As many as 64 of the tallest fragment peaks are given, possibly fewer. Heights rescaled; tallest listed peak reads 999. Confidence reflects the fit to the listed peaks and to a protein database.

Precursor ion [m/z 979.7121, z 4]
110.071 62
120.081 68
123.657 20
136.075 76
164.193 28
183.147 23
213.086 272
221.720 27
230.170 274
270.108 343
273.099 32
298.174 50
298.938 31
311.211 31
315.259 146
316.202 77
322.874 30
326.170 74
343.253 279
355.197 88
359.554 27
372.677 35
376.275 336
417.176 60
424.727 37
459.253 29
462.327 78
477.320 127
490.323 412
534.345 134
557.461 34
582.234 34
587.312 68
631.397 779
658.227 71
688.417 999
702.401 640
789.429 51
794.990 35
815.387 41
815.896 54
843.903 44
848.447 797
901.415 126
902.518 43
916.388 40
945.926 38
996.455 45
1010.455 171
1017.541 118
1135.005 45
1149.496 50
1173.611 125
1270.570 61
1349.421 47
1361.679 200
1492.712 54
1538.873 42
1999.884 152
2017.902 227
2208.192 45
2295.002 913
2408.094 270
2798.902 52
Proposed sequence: [+229.1629]-LFPN[+0.9840]SLDQTDMHGDSEYNIMFGPDIC[+57.0215]GPGTK[+229.1629] 98%
Elemental formula: C165[13C]8H261N39[15N]2O56S3 | Share of listed intensity explained: 87% | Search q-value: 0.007 | Protein match: Calreticulin (CALR, P27797) | Organism: Homo sapiens | Residues the ladder does not order: P3-N4, Q8-D10, S15-E16, Y17-N18, M20-G22, P23-I25
What each peak is: 376.275 -> y_1; 477.320 -> y_2; 534.345 -> y_3; 631.397 -> y_4; 316.202 -> y_4^2+; 688.417 -> y_5; 848.447 -> y_6; 424.727 -> y_6^2+; 1173.611 -> y_9; 587.312 -> y_9^2+; 343.253 -> b_1; 490.323 -> b_2; 702.401 -> b_4; 789.429 -> b_5; 902.518 -> b_6; 1017.541 -> b_7; 1361.679 -> b_10; 1492.712 -> b_11; 815.387 -> b_12^2+; 843.903 -> b_13^2+; 901.415 -> b_14^2+; 2017.902 -> b_16; 2295.002 -> b_18; 2408.094 -> b_19; 1999.884 -> b_16-18; 315.259 -> a_1; 462.327 -> a_2; 213.086 -> PN[+0.9840] internal; 270.108 -> GPD internal; 326.170 -> PDI internal; 417.176 -> FGPD internal; 110.071 -> imm(H); 120.081 -> imm(F); 136.075 -> imm(Y); 230.170 -> cleaved tag; 815.896 -> b_12^2+ M+1

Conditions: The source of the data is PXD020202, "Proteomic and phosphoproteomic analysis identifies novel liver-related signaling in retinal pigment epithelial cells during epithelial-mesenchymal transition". Biological source: Homo sapiens. Conditions of this sample: strain: hiPSC-derived retinal pigment epithelium (from IMR-90 fibroblast iPSCs); material: cells. The digestion used trypsin. Mass spectrometer: Q Exactive. Charge deconvolution was applied to those fragments whose charge was readable.